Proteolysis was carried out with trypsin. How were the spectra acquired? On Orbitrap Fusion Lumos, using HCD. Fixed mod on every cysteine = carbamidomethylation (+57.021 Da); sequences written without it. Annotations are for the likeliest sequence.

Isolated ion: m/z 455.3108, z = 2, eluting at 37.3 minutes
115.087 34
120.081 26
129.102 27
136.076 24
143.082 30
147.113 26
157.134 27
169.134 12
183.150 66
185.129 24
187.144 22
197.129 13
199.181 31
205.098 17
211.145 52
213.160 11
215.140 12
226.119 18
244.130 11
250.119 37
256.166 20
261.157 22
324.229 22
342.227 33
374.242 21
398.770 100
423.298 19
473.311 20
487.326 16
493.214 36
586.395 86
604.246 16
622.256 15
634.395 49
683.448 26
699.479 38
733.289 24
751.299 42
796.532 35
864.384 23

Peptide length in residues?
8 residues.

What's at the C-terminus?
Lysine (K)

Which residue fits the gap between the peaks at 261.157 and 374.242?
For a gap of 113.085, the match is leucine or isoleucine (L/I), with residue mass 113.084.

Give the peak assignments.
147.113 y(1)
261.157 y(2)
374.242 y(3)
473.311 y(4)
586.395 y(5)
699.479 y(6)
796.532 y(7)
398.770 y(7)++
211.145 b(2)
324.229 b(3)
129.102 y(1)-H2O
244.130 y(2)-NH3
183.150 a(2)
213.160 internal LV
423.298 internal PILV

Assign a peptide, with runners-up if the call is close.
* IPILVINK, 0.90

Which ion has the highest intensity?
m/z 398.770 represents y(7)++, namely the last 7 residues (PILVINK), charge 2+.